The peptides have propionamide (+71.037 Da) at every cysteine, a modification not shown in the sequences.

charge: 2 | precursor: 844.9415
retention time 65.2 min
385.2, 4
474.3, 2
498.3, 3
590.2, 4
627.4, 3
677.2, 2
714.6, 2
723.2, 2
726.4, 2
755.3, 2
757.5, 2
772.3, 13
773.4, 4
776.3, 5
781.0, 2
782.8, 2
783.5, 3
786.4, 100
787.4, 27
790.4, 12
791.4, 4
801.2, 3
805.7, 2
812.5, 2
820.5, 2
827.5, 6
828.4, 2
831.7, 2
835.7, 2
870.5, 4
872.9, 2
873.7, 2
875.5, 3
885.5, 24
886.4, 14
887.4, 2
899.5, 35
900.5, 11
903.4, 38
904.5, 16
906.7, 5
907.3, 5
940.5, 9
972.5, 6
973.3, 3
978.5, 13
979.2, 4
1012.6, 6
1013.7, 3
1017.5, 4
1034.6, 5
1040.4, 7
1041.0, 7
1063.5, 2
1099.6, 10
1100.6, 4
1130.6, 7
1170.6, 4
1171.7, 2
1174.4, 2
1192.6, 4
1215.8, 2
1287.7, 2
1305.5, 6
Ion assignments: 474.3 is y4, 786.4 is y7, 899.5 is y8, 1012.6 is y9, 1099.6 is y10, 1170.6 is y11, 590.2 is b5, 677.2 is b6, 790.4 is b7, 903.4 is b8, 772.3 is b7-18, 885.5 is b8-18, 972.5 is a9, 787.4 is y7 13C, 791.4 is b7 13C, 900.5 is y8 13C, 904.5 is b8 13C, 1013.7 is y9 13C, 1100.6 is y10 13C, 1171.7 is y11 13C
Best match: GWFQASLIPSQAIDR
Probability: 0.99
Elemental formula: C77H117N21O22
Calculated mass: 1687.8682 Da
Precursor neutral mass: 1687.868 Da
Residues whose order the peaks leave open: G1-Q4, P9-Q11, A12-R15

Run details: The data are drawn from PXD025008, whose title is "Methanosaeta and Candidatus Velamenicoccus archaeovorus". Recorded for this sample: run type: fraction series; organism: Methanosaeta and Candidatus Velamenicoccus archaeovorus (enrichment culture); material: cells; medium: methanogenic medium with limonene as carbon source; extract: 10 000 S pellet (10kS cells); fraction: gel slice 02. The peptides result from digestion with trypsin. Spectra were acquired by CID fragmentation; the instrument was LTQ Orbitrap Velos. MS2 resolution: low (0.5 m/z tolerance).